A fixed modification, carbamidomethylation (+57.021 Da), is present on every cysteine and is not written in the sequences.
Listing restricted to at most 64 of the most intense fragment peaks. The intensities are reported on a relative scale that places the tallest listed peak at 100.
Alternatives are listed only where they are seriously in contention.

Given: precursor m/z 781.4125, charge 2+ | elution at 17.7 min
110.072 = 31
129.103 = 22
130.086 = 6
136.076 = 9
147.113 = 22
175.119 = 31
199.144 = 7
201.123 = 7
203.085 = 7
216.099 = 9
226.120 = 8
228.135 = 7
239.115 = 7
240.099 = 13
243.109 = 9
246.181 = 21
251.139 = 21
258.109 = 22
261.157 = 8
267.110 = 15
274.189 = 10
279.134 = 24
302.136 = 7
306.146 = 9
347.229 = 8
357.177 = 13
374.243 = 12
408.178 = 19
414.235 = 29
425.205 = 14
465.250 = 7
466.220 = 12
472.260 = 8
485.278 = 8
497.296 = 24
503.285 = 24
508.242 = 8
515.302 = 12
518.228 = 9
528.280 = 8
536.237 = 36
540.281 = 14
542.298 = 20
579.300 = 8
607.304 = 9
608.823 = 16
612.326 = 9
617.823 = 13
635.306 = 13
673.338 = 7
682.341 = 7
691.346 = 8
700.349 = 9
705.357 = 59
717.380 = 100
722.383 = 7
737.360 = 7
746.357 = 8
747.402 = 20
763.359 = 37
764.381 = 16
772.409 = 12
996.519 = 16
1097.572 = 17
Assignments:
- y1, 147.11
- y4, 497.30
- y5, 612.33
- y9, 996.52
- y10, 1097.57
- y11^2+, 617.82
- y12^2+, 682.34
- b2, 199.14
- b4, 465.25
- b7, 722.38
- y1-18, 129.10
- y1-17, 130.09
- y10-18^2+, 540.28
- y11-18^2+, 608.82
- y12-18^2+, 673.34
- precursor-18^2+, 772.41
- internal DHGR, 466.22
- imm. H, 110.07
Sequence: VVEHTGVIDDHGRK (firm, 99%)
Elemental formula: C66H108N22O22; Monoisotopic mass: 1560.8009 Da; Mass error: +6.1 ppm; Bond coverage: 8 of 13; Residues whose order the peaks leave open: G6-V7, I8-D9, H11-R13

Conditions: Species in the dataset: Caenorhabditis elegans and Homo sapiens. The peptides come from proteins digested with trypsin. Fragmentation by HCD; spectra measured on Q Exactive HF.